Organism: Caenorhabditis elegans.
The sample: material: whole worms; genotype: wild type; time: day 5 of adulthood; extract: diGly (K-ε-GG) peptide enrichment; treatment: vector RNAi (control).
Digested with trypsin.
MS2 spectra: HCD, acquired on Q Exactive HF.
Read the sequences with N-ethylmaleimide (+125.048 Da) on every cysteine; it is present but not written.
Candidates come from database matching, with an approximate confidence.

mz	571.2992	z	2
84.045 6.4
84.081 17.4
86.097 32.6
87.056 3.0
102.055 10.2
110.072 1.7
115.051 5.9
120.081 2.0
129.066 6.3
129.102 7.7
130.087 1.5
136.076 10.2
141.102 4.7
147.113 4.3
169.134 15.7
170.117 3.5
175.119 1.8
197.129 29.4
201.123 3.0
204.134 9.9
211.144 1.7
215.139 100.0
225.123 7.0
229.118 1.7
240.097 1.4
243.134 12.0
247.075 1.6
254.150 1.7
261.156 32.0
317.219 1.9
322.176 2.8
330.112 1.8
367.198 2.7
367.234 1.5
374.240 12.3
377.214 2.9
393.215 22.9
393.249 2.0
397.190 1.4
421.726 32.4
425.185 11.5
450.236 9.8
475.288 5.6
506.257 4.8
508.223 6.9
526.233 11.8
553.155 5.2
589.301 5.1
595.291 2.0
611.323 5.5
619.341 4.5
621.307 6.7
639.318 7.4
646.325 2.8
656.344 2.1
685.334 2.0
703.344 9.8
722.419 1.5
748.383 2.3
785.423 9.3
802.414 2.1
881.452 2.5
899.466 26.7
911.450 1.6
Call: EIPVCTLKN
Match probability: 0.99
Modifications: only the fixed ones; Formula: C50H84N12O16S; Precursor mass error: -0.9 ppm; Intensity explained: 66%; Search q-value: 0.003; Protein's organism: Caenorhabditis elegans; Peptide ends: one end was not made by the enzyme; Order not fixed by the main ion series: E1-I2, K8-N9
Fragment annotation:
84.045 6.4 (imm E-H2O)
84.081 17.4 (imm K-NH3)
86.097 32.6 (imm L/I)
87.056 3.0 (imm N)
102.055 10.2 (a1)
110.072 1.7 (unassigned)
115.051 5.9 (y1-H2O)
120.081 2.0 (unassigned)
129.066 6.3 (unassigned)
129.102 7.7 (unassigned)
130.087 1.5 (unassigned)
136.076 10.2 (unassigned)
141.102 4.7 (unassigned)
147.113 4.3 (unassigned)
169.134 15.7 (internal PV-CO)
170.117 3.5 (unassigned)
175.119 1.8 (unassigned)
197.129 29.4 (internal PV)
201.123 3.0 (unassigned)
204.134 9.9 (unassigned)
211.144 1.7 (internal IP)
215.139 100.0 (a2)
225.123 7.0 (b2-H2O)
229.118 1.7 (unassigned)
240.097 1.4 (unassigned)
243.134 12.0 (b2)
247.075 1.6 (unassigned)
254.150 1.7 (unassigned)
261.156 32.0 (y2)
317.219 1.9 (unassigned)
322.176 2.8 (b3-H2O)
330.112 1.8 (internal CT)
367.198 2.7 (unassigned)
367.234 1.5 (unassigned)
374.240 12.3 (y3)
377.214 2.9 (unassigned)
393.215 22.9 (unassigned)
393.249 2.0 (unassigned)
397.190 1.4 (unassigned)
421.726 32.4 (unassigned)
425.185 11.5 (internal PVC)
450.236 9.8 (y7++)
475.288 5.6 (y4)
506.257 4.8 (unassigned)
508.223 6.9 (unassigned)
526.233 11.8 (internal PVCT)
553.155 5.2 (unassigned)
589.301 5.1 (unassigned)
595.291 2.0 (unassigned)
611.323 5.5 (unassigned)
619.341 4.5 (unassigned)
621.307 6.7 (unassigned)
639.318 7.4 (internal PVCTL)
646.325 2.8 (unassigned)
656.344 2.1 (unassigned)
685.334 2.0 (y5-H2O)
703.344 9.8 (y5)
722.419 1.5 (unassigned)
748.383 2.3 (unassigned)
785.423 9.3 (unassigned)
802.414 2.1 (y6)
881.452 2.5 (b7)
899.466 26.7 (y7)
911.450 1.6 (unassigned)